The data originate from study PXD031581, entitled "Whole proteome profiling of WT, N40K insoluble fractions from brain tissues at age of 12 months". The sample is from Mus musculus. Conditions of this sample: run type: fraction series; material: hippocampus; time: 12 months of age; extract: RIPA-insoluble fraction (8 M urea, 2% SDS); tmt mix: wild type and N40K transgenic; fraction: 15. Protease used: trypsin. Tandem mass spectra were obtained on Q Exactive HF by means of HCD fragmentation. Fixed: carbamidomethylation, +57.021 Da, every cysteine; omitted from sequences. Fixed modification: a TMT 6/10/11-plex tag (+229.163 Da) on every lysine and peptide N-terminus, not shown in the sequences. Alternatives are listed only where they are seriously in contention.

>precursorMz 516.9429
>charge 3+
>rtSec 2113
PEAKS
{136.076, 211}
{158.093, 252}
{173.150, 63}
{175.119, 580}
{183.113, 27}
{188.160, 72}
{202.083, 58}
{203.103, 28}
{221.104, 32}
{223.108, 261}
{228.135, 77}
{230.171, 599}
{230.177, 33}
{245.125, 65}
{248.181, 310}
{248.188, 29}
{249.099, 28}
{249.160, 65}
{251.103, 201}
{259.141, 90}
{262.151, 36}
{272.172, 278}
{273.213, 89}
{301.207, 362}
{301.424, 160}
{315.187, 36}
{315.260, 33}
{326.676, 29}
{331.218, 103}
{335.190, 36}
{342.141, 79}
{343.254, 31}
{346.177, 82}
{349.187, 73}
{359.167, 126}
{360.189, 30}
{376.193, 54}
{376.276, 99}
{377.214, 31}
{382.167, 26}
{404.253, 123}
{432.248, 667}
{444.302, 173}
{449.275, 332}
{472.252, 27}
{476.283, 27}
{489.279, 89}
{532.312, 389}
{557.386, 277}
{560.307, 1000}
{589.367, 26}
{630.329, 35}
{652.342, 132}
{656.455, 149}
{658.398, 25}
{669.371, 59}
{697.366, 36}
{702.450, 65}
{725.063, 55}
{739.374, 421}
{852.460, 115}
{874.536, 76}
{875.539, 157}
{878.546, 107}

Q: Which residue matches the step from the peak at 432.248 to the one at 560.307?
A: That is a gap of 128.059, so it matches glutamine (Q) (residue mass 128.059).

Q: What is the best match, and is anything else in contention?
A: AMQHISYLNSR
Confidence: confident, 99%

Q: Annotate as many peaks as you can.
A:
ion	m/z
imm Y	136.08
y1-NH3	158.09
y1	175.12
int. NS	202.08
int. SY-CO	223.11
int. LN	228.14
intact tag	230.17
y2-NH3	245.13
int. SY	251.10
y2	262.15
a1	273.21
b1	301.21
y5(2+)	326.68
b4(2+)	349.19
y3-NH3	359.17
y3	376.19
a2	404.25
b2	432.25
y4-NH3	472.25
y4	489.28
a3	532.31
b3	560.31
y5	652.34
a4	669.37
b4	697.37
y6	739.37
y7	852.46

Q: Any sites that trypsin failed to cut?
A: No site was missed.

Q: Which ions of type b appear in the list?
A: b1, b2, b3 and b4.

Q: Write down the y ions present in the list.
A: y1, y2, y3, y4, y5, y6 and y7.

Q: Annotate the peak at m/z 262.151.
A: It is y2 at m/z 262.151: the last 2 residues (SR), charge 1+.